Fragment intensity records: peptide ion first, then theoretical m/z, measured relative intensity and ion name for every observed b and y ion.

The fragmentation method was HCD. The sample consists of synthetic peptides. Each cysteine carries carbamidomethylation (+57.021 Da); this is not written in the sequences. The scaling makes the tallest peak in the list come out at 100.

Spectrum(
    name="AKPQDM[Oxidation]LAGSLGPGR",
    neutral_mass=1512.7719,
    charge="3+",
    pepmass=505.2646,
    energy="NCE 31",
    data=[(165.100, 5, "y3 2+"), (175.119, 16, "y1"), (193.611, 2, "y4 2+"), (200.139, 18, "b2"), (232.140, 3, "y2"), (250.153, 4, "y5 2+"), (329.193, 30, "y3"), (344.160, 10, "b6 2+"), (386.215, 99, "y4"), (400.702, 2, "b7 2+"), (436.221, 2, "b8 2+"), (499.299, 27, "y5"), (540.278, 4, "b5"), (586.331, 21, "y6"), (641.827, 2, "b13 2+"), (643.352, 100, "y7"), (657.827, 13, "y13 2+"), (687.313, 22, "b6"), (714.389, 24, "y8"), (800.397, 21, "b7"), (827.473, 3, "y9"), (871.434, 4, "b8"), (928.456, 4, "b9"), (1015.488, 7, "b10"), (1089.536, 1, "y11")]
)

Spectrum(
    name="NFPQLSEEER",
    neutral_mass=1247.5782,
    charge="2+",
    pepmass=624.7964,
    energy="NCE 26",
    data=[(175.119, 1, "y1"), (262.119, 10, "b2"), (304.162, 2, "y2"), (359.171, 2, "b3"), (433.204, 1, "y3"), (445.714, 1, "y7 2+"), (487.230, 1, "b4"), (494.241, 100, "y8 2+"), (562.247, 1, "y4"), (567.775, 6, "y9 2+"), (600.314, 1, "b5"), (649.279, 8, "y5"), (762.363, 11, "y6"), (890.421, 4, "y7"), (945.431, 1, "b8"), (987.474, 52, "y8")]
)

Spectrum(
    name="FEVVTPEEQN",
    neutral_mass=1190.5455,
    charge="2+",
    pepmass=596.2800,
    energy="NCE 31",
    data=[(133.061, 78, "y1"), (261.119, 13, "y2"), (277.118, 100, "b2"), (376.187, 54, "b3"), (390.162, 7, "y3"), (475.255, 9, "b4"), (576.303, 13, "b5"), (616.257, 59, "y5"), (673.356, 6, "b6"), (717.305, 22, "y6")]
)

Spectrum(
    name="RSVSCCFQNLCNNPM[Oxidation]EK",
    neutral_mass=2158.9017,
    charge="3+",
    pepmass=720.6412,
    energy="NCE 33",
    data=[(147.113, 9, "y1"), (244.140, 2, "b2"), (276.155, 6, "y2"), (295.639, 6, "b5 2+"), (343.209, 23, "b3"), (374.668, 1, "y6 2+"), (375.655, 7, "b6 2+"), (423.191, 9, "y3"), (430.241, 22, "b4"), (449.189, 5, "b7 2+"), (454.684, 5, "y7 2+"), (511.226, 2, "y8 2+"), (513.218, 10, "b8 2+"), (520.244, 97, "y4"), (570.240, 13, "b9 2+"), (590.271, 43, "b5"), (626.782, 30, "b10 2+"), (634.286, 24, "y5"), (748.329, 36, "y6"), (750.302, 100, "b6"), (869.366, 30, "b14 2+"), (897.371, 52, "b7"), (908.360, 69, "y7"), (909.357, 22, "y14 2+"), (1021.444, 20, "y8"), (1025.429, 39, "b8"), (1135.487, 22, "y9"), (1139.472, 37, "b9"), (1252.556, 13, "b10")]
)

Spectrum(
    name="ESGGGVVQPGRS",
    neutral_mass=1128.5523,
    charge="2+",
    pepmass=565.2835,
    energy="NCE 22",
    data=[(106.050, 2, "y1"), (217.082, 5, "b2"), (388.146, 3, "b5"), (416.225, 100, "y4"), (457.246, 8, "y10 2+"), (487.215, 16, "b6"), (500.762, 3, "y11 2+"), (512.762, 7, "b11 2+"), (544.284, 63, "y5"), (586.283, 14, "b7"), (643.352, 67, "y6"), (714.342, 25, "b8"), (742.421, 9, "y7"), (799.442, 7, "y8"), (856.464, 5, "y9"), (913.485, 11, "y10")]
)

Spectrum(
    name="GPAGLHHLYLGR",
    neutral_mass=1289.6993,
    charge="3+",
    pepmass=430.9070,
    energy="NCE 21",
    data=[(155.081, 16, "b2"), (175.119, 2, "y1"), (226.119, 8, "b3"), (232.140, 2, "y2"), (311.190, 1, "y5 2+"), (335.675, 2, "b7 2+"), (345.224, 4, "y3"), (379.719, 7, "y6 2+"), (392.217, 8, "b8 2+"), (396.224, 3, "b5"), (448.248, 13, "y7 2+"), (504.791, 5, "y8 2+"), (508.288, 10, "y4"), (533.301, 45, "y9 2+"), (568.820, 100, "y10 2+"), (617.346, 1, "y11 2+"), (621.372, 6, "y5"), (670.342, 4, "b7"), (758.431, 4, "y6")]
)

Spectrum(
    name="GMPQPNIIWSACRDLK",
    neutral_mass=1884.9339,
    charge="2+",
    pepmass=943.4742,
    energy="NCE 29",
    data=[(147.113, 2, "y1"), (260.197, 14, "y2"), (286.122, 3, "b3"), (691.356, 3, "y5"), (736.888, 84, "y12 2+"), (762.393, 4, "y6"), (849.443, 100, "y14 2+"), (1035.504, 31, "y8"), (1148.588, 28, "y9"), (1261.672, 2, "y10"), (1375.715, 3, "y11"), (1472.768, 53, "y12"), (1626.752, 3, "b14")]
)

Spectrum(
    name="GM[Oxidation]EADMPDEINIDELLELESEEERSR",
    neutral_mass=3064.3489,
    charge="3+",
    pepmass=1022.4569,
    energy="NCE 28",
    data=[(175.119, 1, "y1"), (205.064, 12, "b2"), (262.151, 1, "y2"), (334.107, 11, "b3"), (405.144, 7, "b4"), (418.252, 1, "y3"), (511.231, 1, "y8 2+"), (520.171, 9, "b5"), (547.295, 1, "y4"), (567.773, 1, "y9 2+"), (632.294, 1, "y10 2+"), (651.211, 13, "b6"), (688.836, 1, "y11 2+"), (745.378, 1, "y12 2+"), (748.264, 1, "b7"), (809.900, 3, "y13 2+"), (867.413, 1, "y14 2+"), (892.412, 1, "y7"), (923.955, 1, "y15 2+"), (980.977, 6, "y16 2+"), (1037.519, 5, "y17 2+"), (1102.040, 8, "y18 2+"), (1105.418, 1, "b10"), (1159.553, 5, "y19 2+"), (1208.080, 100, "y20 2+"), (1273.600, 18, "y21 2+"), (1331.113, 19, "y22 2+"), (1366.632, 7, "y23 2+"), (1431.153, 5, "y24 2+"), (1618.792, 1, "y13")]
)

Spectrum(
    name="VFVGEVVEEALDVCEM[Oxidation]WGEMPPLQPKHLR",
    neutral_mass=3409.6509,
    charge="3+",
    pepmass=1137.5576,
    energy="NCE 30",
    data=[(175.119, 32, "y1"), (247.144, 100, "b2"), (288.203, 14, "y2"), (346.213, 8, "b3"), (425.262, 13, "y3"), (532.277, 37, "b5"), (543.333, 22, "y9 2+"), (631.345, 24, "b6"), (650.410, 84, "y5"), (730.413, 7, "b7"), (778.468, 11, "y6"), (868.442, 8, "y14 2+"), (932.964, 6, "y15 2+"), (988.605, 9, "y8"), (1062.513, 22, "y17 2+"), (1085.658, 95, "y9"), (1120.026, 9, "y18 2+"), (1176.568, 13, "y19 2+"), (1212.087, 9, "y20 2+"), (1216.698, 10, "y10"), (1276.608, 9, "y21 2+"), (1341.130, 12, "y22 2+"), (1390.664, 23, "y23 2+"), (1402.762, 14, "y12"), (1440.198, 7, "y24 2+"), (1533.230, 9, "y26 2+")]
)

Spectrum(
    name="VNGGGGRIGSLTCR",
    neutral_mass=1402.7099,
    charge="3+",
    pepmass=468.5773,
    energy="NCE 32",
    data=[(175.119, 8, "y1"), (214.119, 8, "b2"), (436.197, 6, "y3"), (510.274, 2, "y9 2+"), (538.785, 16, "y10 2+"), (549.281, 2, "y4"), (567.296, 15, "y11 2+"), (595.807, 100, "y12 2+"), (636.313, 6, "y5"), (652.828, 71, "y13 2+"), (693.335, 9, "y6"), (806.419, 5, "y7")]
)

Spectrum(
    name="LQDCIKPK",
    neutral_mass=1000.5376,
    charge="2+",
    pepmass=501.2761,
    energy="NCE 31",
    data=[(147.113, 9, "y1"), (242.150, 33, "b2"), (244.166, 42, "y2"), (357.177, 8, "b3"), (372.261, 19, "y3"), (380.705, 3, "y6 2+"), (444.734, 19, "y7 2+"), (485.345, 7, "y4"), (517.208, 7, "b4"), (630.292, 3, "b5"), (645.375, 18, "y5"), (760.402, 100, "y6"), (888.461, 14, "y7")]
)

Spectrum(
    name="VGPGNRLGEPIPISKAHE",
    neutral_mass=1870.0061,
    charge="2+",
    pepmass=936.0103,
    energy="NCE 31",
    data=[(285.119, 100, "y2"), (356.156, 50, "y3"), (440.735, 1, "b9 2+"), (484.251, 18, "y4"), (489.262, 3, "b10 2+"), (545.804, 5, "b11 2+"), (571.283, 31, "y5"), (581.315, 7, "b6"), (594.330, 6, "b12 2+"), (650.872, 4, "b13 2+"), (684.367, 2, "y6"), (694.388, 9, "b14 2+"), (694.399, 9, "b7"), (723.907, 1, "y13 2+"), (751.421, 4, "b8"), (758.436, 4, "b15 2+"), (780.928, 1, "y14 2+"), (781.420, 65, "y7"), (793.954, 46, "b16 2+"), (809.439, 1, "y15 2+"), (857.965, 23, "y16 2+"), (862.484, 68, "b17 2+"), (880.464, 40, "b9"), (886.476, 14, "y17 2+"), (894.504, 1, "y8"), (977.516, 2, "b10"), (991.557, 19, "y9"), (1090.600, 77, "b11"), (1120.600, 1, "y10"), (1177.621, 3, "y11"), (1187.653, 2, "b12"), (1290.705, 3, "y12"), (1300.737, 23, "b13"), (1387.769, 9, "b14"), (1515.864, 24, "b15"), (1586.901, 24, "b16")]
)